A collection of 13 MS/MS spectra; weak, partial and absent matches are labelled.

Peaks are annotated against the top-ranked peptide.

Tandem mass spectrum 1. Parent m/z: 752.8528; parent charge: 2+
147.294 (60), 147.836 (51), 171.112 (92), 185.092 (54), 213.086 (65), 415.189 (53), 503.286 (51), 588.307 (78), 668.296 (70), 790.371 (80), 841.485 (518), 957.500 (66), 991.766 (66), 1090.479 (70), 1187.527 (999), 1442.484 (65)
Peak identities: 588.31 is y5; 790.37 is y7; 1090.48 is y10; 1187.53 is y11; 171.11 is b2; 185.09 is int(PD-CO); 213.09 is int(PD)
Call: VAFPDNASN(deam)NDLAR 0.75; alternatively VAFPDNASNN(deam)DLAR 0.05
Localization is not certain.

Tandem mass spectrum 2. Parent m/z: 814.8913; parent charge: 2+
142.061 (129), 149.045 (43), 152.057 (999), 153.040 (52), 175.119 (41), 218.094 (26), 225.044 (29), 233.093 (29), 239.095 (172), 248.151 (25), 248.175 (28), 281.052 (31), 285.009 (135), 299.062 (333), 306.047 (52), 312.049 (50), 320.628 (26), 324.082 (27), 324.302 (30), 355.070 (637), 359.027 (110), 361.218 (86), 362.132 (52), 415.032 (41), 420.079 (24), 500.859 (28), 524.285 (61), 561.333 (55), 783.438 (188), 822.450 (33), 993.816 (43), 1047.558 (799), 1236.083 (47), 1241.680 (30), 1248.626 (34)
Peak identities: 175.12 is y1; 361.22 is y3; 561.33 is y5; 822.45 is y7; 1047.56 is y9; 524.29 is y9 2+; 1248.63 is y11; 233.09 is b2-H2O; 362.13 is b3-H2O
Call: YSESNPQNFSISVR isolated at M+1 0.90

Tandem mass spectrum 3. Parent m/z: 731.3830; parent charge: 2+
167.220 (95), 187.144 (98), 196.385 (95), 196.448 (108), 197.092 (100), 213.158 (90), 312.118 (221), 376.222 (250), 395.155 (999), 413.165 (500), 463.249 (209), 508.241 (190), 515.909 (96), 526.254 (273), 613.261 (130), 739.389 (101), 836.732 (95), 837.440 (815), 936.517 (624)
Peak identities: 376.22 is y3; 463.25 is y4; 837.44 is y7; 936.52 is y8; 197.09 is b2; 312.12 is b3; 413.17 is b4; 526.25 is b5; 395.16 is b4-H2O; 508.24 is b5-H2O; 213.16 is int(IV)
Call: VN(-nh3)DTIVFNISTQK 0.75

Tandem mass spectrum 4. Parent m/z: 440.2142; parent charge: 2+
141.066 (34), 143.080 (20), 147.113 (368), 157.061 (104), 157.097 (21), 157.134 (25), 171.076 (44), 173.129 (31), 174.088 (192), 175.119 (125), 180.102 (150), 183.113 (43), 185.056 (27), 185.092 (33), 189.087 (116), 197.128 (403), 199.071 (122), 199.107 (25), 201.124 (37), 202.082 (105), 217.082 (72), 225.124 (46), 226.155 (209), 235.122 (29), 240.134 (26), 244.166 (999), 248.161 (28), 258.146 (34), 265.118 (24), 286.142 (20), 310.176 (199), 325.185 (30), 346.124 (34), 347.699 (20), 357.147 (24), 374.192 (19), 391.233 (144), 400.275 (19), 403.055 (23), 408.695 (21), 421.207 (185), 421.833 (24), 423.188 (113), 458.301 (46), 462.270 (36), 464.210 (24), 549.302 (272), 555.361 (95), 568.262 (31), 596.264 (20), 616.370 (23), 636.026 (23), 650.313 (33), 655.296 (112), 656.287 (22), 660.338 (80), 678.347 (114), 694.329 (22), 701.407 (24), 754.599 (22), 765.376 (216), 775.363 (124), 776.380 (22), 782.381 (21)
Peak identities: 147.11 is y1; 244.17 is y2; 391.23 is y3; 462.27 is y4; 549.30 is y5; 678.35 is y6; 765.38 is y7; 202.08 is b2; 226.16 is y2-H2O; 660.34 is y6-H2O; 374.19 is y7-H2O 2+; 185.06 is b2-NH3; 174.09 is a2; 189.09 is int(SE-CO); 199.07 is int(SE-H2O); 217.08 is int(SE)
Call: NSESAFPK 0.99

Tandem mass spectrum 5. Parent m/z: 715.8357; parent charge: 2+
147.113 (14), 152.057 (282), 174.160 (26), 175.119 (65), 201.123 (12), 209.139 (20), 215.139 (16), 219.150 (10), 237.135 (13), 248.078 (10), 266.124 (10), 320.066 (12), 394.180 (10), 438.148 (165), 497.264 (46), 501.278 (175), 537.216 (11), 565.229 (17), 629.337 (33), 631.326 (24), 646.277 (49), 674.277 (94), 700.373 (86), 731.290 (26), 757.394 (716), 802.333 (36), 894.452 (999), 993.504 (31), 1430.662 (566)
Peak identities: 175.12 is y1; 501.28 is y5; 629.34 is y6; 700.37 is y7; 757.39 is y8; 894.45 is y9; 497.26 is y10 2+; 438.15 is b3; 537.22 is b4; 674.28 is b5; 731.29 is b6; 802.33 is b7; 646.28 is a5; 1430.66 is parent; 209.14 is int(VH-CO); 237.14 is int(VH); 266.12 is int(HGA); 394.18 is int(HGAQ)
Call: C(pyrocam)FFVHGAQPSAAR 0.70

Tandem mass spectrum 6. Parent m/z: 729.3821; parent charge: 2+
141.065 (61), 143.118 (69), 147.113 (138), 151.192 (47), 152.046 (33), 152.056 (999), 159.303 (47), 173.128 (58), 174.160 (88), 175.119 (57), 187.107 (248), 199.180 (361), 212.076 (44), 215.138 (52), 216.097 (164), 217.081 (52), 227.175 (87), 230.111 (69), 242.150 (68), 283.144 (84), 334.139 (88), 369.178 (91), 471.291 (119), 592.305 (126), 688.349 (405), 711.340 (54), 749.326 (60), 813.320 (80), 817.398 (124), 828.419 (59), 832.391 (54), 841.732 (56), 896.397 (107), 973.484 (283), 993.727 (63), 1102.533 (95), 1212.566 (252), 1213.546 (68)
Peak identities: 147.11 is y1; 688.35 is y6; 817.40 is y7; 973.48 is y9; 1102.53 is y10; 227.18 is b2; 1212.57 is y11-H2O; 1213.55 is y11-NH3; 199.18 is a2
Call: LLQEGVEPSELDK isolated at M+1 0.99

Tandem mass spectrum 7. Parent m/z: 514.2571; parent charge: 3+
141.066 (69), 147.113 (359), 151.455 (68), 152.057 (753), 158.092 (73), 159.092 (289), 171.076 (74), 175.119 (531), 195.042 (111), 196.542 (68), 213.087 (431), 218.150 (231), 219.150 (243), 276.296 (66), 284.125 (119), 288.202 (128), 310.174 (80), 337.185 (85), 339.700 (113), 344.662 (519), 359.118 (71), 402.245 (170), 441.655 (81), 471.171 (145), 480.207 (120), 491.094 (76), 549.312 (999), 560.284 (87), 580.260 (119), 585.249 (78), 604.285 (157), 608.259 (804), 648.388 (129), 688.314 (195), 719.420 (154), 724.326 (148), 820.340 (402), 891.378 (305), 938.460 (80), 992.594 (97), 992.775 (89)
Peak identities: 175.12 is y1; 402.25 is y3; 549.31 is y4; 648.39 is y5; 719.42 is y6; 480.21 is b3; 608.26 is b4; 820.34 is b6; 891.38 is b7; 158.09 is y1-NH3; 213.09 is int(PD); 284.13 is int(PDA)
Call: RYC(cam)QPDAVFVQR isolated at M+2 0.99

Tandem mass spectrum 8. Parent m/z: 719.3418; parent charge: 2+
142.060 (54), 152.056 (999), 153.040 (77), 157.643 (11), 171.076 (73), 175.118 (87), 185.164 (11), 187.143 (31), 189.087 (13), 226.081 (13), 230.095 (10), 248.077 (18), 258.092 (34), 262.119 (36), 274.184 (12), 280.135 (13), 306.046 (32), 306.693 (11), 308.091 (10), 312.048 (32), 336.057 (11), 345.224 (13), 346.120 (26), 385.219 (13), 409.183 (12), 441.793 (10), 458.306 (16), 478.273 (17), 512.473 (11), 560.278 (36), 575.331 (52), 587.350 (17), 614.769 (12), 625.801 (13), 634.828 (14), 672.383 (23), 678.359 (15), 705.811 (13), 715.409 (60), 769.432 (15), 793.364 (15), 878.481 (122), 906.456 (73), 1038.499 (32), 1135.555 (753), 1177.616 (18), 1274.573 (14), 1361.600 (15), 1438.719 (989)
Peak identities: 175.12 is y1; 274.18 is y2; 345.22 is y3; 458.31 is y4; 587.35 is y5; 715.41 is y6; 878.48 is y7; 1038.50 is y8; 1135.56 is y9; 189.09 is b2; 171.08 is b2-H2O
Call: STNPC(cam)YQQ(deam)LAVR 0.95

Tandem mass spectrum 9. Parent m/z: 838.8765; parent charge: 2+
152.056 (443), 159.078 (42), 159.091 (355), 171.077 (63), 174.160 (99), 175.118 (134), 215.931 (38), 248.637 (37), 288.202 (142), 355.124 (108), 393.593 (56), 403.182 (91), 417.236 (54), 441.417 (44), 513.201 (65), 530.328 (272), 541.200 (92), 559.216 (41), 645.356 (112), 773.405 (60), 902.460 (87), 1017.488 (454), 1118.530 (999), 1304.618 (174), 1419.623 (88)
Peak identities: 175.12 is y1; 288.20 is y2; 530.33 is y4; 645.36 is y5; 773.41 is y6; 902.46 is y7; 1017.49 is y8; 1118.53 is y9; 1304.62 is y10; 1419.62 is y11; 559.22 is b5; 355.12 is b4-H2O; 541.20 is b5-H2O; 159.08 is a2; 159.09 is imm W
Call: EGADWTDQ(deam)QDLELR 0.80; alternatively EGADWTDQQ(deam)DLELR 0.15
Localization is not certain.

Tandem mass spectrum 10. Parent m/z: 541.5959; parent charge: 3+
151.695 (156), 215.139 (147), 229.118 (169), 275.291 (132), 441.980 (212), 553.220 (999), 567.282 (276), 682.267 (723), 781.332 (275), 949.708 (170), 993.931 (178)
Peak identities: 553.22 is y4; 682.27 is y5; 781.33 is y6; 567.28 is b6-H2O; 215.14 is a2; 229.12 is int(DL)
Call: IEGLGDLAAVEMC(cam)SR isolated at M+2 0.60

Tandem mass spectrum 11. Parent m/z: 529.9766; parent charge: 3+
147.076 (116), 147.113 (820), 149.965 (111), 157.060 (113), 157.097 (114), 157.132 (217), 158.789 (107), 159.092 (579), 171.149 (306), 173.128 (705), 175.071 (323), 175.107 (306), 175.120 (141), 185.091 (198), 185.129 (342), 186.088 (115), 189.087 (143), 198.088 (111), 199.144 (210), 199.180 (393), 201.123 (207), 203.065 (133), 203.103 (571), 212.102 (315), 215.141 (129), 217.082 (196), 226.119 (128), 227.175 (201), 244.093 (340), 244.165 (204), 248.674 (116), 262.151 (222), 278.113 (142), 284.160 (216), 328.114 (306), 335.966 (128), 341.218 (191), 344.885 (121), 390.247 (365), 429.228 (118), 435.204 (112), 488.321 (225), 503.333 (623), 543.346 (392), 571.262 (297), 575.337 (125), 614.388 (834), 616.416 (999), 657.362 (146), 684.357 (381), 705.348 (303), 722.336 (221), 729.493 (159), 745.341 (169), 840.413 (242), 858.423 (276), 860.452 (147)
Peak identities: 147.11 is y1; 390.25 is y3; 503.33 is y4; 616.42 is y5; 729.49 is y6; 175.07 is b2; 745.34 is b7; 858.42 is b8; 157.06 is b2-H2O; 840.41 is b8-H2O; 147.08 is a2; 684.36 is int(PKTDEL)
Call: SSPKTDELIILSRK isolated at M+1 0.99

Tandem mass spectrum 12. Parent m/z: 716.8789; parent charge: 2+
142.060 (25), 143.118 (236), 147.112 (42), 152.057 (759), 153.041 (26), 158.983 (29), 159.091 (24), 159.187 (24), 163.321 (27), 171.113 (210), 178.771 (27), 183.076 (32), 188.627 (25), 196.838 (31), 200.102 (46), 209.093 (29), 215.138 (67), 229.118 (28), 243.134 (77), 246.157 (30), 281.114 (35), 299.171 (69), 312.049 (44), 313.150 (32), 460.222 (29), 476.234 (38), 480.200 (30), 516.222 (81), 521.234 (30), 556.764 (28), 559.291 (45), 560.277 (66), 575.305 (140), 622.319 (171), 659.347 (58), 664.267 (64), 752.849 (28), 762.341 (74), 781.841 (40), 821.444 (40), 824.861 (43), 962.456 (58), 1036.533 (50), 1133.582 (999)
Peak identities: 147.11 is y1; 476.23 is y4; 575.31 is y5; 821.44 is y7; 1036.53 is y9; 1133.58 is y10; 171.11 is b2; 299.17 is b3; 622.32 is y11-H2O 2+; 143.12 is a2; 200.10 is int(AQ); 229.12 is int(VE); 313.15 is int(QPS); 460.22 is int(PSQF); 559.29 is int(PSQFV)
Call: VAQPSQFVVEEAK isolated at M+1 0.99

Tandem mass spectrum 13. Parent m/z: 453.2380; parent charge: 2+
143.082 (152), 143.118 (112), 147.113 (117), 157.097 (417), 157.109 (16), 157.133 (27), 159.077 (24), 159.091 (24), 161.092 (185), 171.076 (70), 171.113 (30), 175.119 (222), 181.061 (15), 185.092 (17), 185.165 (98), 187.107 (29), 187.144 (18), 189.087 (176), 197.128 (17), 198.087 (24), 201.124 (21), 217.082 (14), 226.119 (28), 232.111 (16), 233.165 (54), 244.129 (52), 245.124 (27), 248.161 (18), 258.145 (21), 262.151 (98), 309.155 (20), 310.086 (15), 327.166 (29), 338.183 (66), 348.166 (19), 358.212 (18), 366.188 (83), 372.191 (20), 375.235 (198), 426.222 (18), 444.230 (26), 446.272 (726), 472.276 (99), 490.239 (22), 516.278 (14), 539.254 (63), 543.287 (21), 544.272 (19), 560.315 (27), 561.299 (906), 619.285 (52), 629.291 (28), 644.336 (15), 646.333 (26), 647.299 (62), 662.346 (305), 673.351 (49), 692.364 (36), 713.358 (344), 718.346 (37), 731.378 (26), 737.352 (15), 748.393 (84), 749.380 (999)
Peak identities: 175.12 is y1; 262.15 is y2; 375.24 is y3; 446.27 is y4; 561.30 is y5; 662.35 is y6; 749.38 is y7; 157.10 is b2; 244.13 is b3; 157.11 is y1-H2O; 245.12 is y2-NH3; 358.21 is y3-NH3; 543.29 is y5-H2O; 544.27 is y5-NH3; 366.19 is y7-H2O 2+; 226.12 is b3-H2O; 327.17 is b4-H2O; 444.23 is parent-H2O 2+; 161.09 is int(ST-CO); 171.08 is int(ST-H2O); 187.11 is int(VS); 189.09 is int(ST); 201.12 is int(LS); 217.08 is int(TN(deam))
Call: GVSTN(deam)ALSR 0.99

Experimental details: The sample analysed here came from Caenorhabditis elegans. Digestion enzyme: trypsin. Spectrometer: Q Exactive. These are deconvoluted peaks, so an ion of higher charge, the precursor included, can appear at its 1+ m/z.